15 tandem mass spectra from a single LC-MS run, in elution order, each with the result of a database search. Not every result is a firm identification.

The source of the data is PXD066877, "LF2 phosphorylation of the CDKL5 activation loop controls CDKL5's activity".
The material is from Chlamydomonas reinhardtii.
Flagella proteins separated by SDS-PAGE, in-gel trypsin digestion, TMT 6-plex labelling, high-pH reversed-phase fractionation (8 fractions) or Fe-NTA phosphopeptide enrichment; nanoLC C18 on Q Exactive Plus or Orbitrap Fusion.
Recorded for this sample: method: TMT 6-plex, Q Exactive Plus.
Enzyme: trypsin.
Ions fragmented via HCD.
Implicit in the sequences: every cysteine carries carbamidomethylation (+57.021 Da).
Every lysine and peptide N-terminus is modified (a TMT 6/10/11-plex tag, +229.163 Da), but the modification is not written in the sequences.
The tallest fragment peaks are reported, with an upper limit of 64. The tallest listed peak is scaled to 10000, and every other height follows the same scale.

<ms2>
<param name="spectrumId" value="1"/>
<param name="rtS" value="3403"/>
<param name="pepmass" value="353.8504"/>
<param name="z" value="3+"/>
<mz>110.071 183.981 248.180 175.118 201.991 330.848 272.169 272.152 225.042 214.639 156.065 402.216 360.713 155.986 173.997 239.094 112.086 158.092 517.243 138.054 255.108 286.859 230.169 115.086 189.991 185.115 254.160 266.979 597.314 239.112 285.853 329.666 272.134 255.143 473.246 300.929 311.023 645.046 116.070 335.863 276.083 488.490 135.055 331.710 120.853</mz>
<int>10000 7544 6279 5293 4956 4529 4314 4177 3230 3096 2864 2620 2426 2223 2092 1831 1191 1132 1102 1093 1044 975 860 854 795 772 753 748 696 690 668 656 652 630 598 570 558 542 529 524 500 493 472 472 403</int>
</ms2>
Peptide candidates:
1. GDDDRPR (0.85)
Matched peaks:
112.086 → imm. R-17
158.092 → y1-17
175.118 → y1
214.639 → y3^2
230.169 → whole tag
254.160 → y2-18
255.143 → y2-17
272.152 → y4^2
272.169 → y2
329.666 → y5^2
402.216 → b2
517.243 → b3

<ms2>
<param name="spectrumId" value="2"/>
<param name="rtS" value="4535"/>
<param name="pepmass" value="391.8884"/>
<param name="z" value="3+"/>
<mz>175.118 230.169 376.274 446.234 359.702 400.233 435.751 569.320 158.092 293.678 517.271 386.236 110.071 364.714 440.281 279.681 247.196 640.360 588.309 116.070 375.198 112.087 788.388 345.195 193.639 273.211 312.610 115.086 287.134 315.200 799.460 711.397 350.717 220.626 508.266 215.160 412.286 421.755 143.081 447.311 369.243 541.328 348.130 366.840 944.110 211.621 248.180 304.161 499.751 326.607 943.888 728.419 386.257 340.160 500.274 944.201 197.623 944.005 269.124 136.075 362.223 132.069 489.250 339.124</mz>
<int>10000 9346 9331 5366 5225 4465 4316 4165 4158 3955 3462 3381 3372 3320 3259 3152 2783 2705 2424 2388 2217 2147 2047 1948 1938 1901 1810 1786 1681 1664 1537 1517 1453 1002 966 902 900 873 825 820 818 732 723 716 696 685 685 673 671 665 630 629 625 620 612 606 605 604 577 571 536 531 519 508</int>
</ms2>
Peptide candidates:
1. RAEAAAAER (0.95)
Matched peaks:
112.087 → imm. R-17
115.086 → int. AA-28
143.081 → int. AA
158.092 → y1-17
175.118 → y1
193.639 → b1^2
230.169 → whole tag
287.134 → y2-17
293.678 → b3^2
304.161 → y2
364.714 → b5^2
375.198 → y3
400.233 → b6^2
435.751 → b7^2
440.281 → b2-17
446.234 → y4
500.274 → b8^2
517.271 → y5
569.320 → b3-17
588.309 → y6
640.360 → b4-17
711.397 → b5-17
728.419 → b5
788.388 → y8
799.460 → b6

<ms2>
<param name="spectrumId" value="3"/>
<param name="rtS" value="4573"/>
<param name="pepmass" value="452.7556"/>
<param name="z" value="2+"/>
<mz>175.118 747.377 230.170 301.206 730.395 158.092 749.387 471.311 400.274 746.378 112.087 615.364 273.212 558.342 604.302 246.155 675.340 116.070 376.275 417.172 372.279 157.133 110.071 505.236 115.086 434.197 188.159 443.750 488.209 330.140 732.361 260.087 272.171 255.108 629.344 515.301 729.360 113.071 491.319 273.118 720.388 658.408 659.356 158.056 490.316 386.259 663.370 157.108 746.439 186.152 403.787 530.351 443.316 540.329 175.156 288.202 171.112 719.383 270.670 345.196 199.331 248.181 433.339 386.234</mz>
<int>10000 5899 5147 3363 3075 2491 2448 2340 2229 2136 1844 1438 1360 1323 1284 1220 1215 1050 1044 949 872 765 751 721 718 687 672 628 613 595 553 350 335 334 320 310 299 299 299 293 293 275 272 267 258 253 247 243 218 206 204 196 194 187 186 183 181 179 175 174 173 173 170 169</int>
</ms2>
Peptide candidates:
1. AVASGDR (0.90)
Matched peaks:
112.087 → imm. R-17
157.108 → y1-18
158.092 → y1-17
171.112 → int. VA
175.118 → y1
230.170 → whole tag
260.087 → int. SGD
273.118 → y2-17
273.212 → a1
301.206 → b1
330.140 → y3-17
372.279 → a2
400.274 → b2
417.172 → y4-17
434.197 → y4
443.316 → a3
443.750 → p-18^2
471.311 → b3
488.209 → y5-17
505.236 → y5
530.351 → a4
540.329 → b4-18
558.342 → b4
604.302 → y6
615.364 → b5
730.395 → b6

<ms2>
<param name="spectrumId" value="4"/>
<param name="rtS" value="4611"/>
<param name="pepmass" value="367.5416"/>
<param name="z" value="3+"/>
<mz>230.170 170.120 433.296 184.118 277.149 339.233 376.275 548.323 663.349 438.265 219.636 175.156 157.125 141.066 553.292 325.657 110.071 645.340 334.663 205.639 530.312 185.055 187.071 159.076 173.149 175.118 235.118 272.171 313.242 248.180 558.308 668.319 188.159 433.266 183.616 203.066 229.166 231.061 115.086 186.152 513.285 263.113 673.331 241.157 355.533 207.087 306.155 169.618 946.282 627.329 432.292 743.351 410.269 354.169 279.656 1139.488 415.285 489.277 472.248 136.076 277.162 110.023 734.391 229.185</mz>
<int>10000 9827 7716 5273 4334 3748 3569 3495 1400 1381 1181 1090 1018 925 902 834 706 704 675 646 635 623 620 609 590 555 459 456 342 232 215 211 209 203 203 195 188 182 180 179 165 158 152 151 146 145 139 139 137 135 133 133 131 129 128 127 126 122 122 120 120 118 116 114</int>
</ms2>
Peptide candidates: no confident match

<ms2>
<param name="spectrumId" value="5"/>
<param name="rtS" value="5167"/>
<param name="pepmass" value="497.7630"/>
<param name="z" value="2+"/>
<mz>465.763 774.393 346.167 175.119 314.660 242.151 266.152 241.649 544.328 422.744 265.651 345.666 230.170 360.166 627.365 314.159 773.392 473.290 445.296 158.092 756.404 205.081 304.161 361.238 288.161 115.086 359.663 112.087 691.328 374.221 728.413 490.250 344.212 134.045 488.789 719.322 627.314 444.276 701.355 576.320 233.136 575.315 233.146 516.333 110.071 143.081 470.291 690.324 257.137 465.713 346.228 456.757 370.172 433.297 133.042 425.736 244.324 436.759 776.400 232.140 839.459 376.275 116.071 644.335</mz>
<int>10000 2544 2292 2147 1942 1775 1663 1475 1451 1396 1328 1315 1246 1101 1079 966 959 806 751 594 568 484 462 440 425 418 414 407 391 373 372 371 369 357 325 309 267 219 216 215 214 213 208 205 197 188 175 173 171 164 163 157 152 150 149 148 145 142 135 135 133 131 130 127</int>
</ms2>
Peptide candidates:
1. GSVAM[+15.9949]ER (0.70)
Matched peaks:
112.087 → imm. R-17
158.092 → y1-17
175.119 → y1
230.170 → whole tag
304.161 → y2
345.666 → y6-18^2
346.228 → a2
374.221 → b2
445.296 → a3
465.763 → p-64^2
473.290 → b3
516.333 → a4
544.328 → b4
627.365 → b5-64
644.335 → y6-64
690.324 → y6-18
756.404 → b6-64

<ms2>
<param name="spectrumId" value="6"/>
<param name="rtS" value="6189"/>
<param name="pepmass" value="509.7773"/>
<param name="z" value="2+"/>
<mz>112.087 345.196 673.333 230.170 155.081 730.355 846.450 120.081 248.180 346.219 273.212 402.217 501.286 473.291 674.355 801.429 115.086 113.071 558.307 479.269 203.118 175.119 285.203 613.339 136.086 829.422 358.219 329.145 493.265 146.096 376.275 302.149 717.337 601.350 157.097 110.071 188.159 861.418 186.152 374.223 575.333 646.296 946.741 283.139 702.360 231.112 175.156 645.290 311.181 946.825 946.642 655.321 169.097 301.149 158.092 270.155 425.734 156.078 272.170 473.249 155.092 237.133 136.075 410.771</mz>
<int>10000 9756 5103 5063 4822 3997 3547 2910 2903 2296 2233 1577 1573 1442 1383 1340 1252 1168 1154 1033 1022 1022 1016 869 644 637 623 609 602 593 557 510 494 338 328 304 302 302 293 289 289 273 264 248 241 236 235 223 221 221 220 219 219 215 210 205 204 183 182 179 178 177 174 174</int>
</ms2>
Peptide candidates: no reliable match

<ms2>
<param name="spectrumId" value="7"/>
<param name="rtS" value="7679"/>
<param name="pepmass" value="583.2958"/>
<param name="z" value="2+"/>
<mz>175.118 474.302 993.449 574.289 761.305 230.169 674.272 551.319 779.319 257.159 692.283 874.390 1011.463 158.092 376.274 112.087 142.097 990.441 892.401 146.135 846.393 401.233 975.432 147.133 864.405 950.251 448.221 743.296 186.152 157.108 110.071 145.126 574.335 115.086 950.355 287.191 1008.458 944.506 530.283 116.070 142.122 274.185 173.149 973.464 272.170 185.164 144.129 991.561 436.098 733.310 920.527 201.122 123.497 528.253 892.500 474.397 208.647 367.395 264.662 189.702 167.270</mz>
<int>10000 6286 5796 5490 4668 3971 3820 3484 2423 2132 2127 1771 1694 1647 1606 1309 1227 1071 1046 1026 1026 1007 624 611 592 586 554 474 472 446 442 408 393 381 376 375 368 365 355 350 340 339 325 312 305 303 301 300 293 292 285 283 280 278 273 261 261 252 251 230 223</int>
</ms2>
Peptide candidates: no peptide assigned

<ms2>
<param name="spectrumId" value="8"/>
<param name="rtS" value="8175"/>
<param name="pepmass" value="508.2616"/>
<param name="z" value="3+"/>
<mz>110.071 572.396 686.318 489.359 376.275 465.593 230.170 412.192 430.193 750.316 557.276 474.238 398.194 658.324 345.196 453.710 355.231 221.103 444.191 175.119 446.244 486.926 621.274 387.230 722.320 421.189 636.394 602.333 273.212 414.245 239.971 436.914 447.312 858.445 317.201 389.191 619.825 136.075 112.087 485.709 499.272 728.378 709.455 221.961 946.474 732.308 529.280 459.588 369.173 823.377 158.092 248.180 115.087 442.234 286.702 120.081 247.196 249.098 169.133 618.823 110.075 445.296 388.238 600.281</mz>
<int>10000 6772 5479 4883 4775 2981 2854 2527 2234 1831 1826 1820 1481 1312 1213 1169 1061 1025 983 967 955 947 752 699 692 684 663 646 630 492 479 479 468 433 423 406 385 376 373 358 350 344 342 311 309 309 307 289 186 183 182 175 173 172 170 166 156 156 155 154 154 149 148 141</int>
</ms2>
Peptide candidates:
1. DEM[+15.9949]EHM[+15.9949]LK (0.85)
Matched peaks:
110.071 → imm. H
230.170 → whole tag
317.201 → a1
345.196 → b1
355.231 → y4-64^2
376.275 → y1
387.230 → y4^2
444.191 → b5^2
446.244 → a2
474.238 → b2
486.926 → p-64^3
489.359 → y2
557.276 → b3-64
572.396 → y3-64
621.274 → b3
636.394 → y3
686.318 → b4-64
709.455 → y4-64
722.320 → a4
732.308 → b4-18
750.316 → b4
823.377 → b5-64

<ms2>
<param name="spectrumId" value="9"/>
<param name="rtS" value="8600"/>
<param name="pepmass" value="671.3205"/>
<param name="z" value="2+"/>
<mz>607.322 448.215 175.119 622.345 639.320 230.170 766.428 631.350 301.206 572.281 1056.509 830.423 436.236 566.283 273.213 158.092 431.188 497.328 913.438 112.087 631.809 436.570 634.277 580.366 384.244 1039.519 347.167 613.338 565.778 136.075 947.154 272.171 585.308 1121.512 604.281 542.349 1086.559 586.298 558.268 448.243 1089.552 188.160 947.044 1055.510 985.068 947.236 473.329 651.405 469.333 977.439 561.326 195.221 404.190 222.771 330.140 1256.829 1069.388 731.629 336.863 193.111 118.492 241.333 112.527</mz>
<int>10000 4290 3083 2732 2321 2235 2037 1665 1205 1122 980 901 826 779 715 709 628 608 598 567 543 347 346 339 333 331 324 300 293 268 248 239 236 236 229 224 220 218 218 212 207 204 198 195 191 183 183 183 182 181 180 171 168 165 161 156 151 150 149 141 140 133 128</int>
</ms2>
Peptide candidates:
1. AM[+15.9949]LM[+15.9949]ADTGDR (0.85)
Matched peaks:
112.087 → imm. R-17
158.092 → y1-17
175.119 → y1
230.170 → whole tag
273.213 → a1
301.206 → b1
330.140 → y3-17
347.167 → y3
384.244 → b2-64
431.188 → y4-17
448.215 → y4
448.243 → b2
497.328 → b3-64
561.326 → b3
634.277 → y6
639.320 → p-64^2
830.423 → b6-64
977.439 → y9-64

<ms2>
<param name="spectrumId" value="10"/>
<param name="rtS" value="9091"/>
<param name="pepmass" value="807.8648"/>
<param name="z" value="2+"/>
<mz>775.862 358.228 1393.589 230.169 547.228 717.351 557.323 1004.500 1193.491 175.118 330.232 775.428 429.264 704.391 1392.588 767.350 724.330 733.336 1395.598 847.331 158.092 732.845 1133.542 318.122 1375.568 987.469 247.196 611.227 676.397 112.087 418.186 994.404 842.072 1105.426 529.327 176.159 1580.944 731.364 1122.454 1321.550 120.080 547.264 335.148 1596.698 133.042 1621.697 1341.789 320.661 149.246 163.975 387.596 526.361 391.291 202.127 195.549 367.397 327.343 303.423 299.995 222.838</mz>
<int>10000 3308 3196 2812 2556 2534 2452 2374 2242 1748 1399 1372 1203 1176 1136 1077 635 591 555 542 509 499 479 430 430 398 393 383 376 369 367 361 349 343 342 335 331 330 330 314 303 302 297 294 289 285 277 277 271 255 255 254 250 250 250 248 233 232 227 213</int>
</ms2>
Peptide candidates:
1. QAQFANDEM[+15.9949]CR (0.98)
Matched peaks:
112.087 → imm. R-17
120.080 → imm. F
133.042 → imm. C(cam)
158.092 → y1-17
175.118 → y1
230.169 → whole tag
318.122 → y2-17
330.232 → a1
335.148 → y2
358.228 → b1
418.186 → y3-64
429.264 → b2
529.327 → a3
547.228 → y4-64
557.323 → b3
611.227 → y4
676.397 → a4
704.391 → b4
775.428 → b5
775.862 → p-64^2
847.331 → y7-64
987.469 → b7-17
994.404 → y8-64
1004.500 → b7
1122.454 → y9-64
1133.542 → b8
1193.491 → y10-64

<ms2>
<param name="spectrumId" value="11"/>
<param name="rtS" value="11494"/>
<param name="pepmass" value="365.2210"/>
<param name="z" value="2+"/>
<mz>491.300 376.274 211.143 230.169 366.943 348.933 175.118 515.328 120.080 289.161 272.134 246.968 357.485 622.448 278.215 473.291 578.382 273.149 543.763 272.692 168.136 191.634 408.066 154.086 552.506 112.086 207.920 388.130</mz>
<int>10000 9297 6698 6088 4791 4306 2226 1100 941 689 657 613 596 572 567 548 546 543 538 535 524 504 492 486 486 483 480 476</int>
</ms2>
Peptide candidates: no peptide assigned

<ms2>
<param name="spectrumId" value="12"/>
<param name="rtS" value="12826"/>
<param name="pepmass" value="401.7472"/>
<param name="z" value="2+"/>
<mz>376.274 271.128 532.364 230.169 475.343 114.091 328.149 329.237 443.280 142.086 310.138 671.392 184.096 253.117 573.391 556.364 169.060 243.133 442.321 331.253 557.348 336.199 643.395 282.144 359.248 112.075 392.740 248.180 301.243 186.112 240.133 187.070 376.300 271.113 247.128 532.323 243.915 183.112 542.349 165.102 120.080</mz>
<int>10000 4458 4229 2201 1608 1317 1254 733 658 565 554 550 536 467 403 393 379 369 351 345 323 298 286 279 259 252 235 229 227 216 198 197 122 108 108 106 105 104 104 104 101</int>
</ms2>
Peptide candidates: unassigned

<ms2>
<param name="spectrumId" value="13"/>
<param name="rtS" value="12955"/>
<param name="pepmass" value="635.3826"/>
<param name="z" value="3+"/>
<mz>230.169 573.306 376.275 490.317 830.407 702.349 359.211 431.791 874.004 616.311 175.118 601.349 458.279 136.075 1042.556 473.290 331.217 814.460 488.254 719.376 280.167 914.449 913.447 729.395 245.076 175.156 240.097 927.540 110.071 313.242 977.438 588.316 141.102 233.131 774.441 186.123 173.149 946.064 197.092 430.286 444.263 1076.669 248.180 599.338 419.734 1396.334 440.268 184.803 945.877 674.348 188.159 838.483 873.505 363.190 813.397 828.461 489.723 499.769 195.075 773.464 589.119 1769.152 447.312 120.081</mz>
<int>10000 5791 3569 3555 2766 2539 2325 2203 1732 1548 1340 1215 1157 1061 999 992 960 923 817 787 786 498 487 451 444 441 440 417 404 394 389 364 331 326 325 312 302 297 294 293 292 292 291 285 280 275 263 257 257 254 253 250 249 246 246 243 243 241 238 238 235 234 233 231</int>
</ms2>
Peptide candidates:
1. EEQIVVDEKK (0.95)
Matched peaks:
230.169 → whole tag
331.217 → a1
359.211 → b1
376.275 → y1
431.791 → y3^2
488.254 → b2
588.316 → a3
616.311 → b3
729.395 → b4
773.464 → y9^2
828.461 → b5
927.540 → b6
1042.556 → b7
1076.669 → y5

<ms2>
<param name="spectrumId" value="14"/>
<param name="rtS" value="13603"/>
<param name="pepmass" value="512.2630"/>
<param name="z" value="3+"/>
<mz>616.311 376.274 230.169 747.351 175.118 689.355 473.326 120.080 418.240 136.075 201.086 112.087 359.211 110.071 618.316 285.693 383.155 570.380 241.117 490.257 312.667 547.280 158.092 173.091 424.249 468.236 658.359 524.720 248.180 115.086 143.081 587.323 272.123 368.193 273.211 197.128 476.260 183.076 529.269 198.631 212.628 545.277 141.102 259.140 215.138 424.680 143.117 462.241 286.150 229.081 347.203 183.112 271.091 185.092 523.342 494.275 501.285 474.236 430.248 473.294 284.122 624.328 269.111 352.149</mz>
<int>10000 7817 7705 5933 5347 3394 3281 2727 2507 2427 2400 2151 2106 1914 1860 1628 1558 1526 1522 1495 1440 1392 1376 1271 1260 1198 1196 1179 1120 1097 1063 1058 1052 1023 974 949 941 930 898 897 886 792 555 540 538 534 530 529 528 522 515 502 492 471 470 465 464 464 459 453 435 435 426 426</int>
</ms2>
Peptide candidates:
1. EAADMVAAEAATR (0.99)
Matched peaks:
112.087 → imm. R-17
158.092 → y1-17
175.118 → y1
230.169 → whole tag
259.140 → y2-17
272.123 → int. AAE
347.203 → y3
359.211 → b1
418.240 → y4
430.248 → b2
473.294 → a3
501.285 → b3
529.269 → y5-18
547.280 → y5
616.311 → b4
618.316 → y6
689.355 → y7
747.351 → b5

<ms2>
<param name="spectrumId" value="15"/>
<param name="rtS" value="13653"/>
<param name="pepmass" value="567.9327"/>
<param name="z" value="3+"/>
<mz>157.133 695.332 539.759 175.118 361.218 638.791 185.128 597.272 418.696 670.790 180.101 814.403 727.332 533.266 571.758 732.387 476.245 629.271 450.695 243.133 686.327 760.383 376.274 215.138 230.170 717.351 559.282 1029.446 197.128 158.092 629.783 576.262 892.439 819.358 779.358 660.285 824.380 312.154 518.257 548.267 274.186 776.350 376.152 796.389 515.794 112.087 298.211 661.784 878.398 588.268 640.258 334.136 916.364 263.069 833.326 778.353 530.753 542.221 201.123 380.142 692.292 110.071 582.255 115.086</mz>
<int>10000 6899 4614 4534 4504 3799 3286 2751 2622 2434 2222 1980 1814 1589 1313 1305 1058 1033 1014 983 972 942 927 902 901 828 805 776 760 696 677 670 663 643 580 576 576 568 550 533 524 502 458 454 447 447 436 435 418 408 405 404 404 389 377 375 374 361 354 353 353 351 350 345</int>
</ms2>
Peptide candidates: unassigned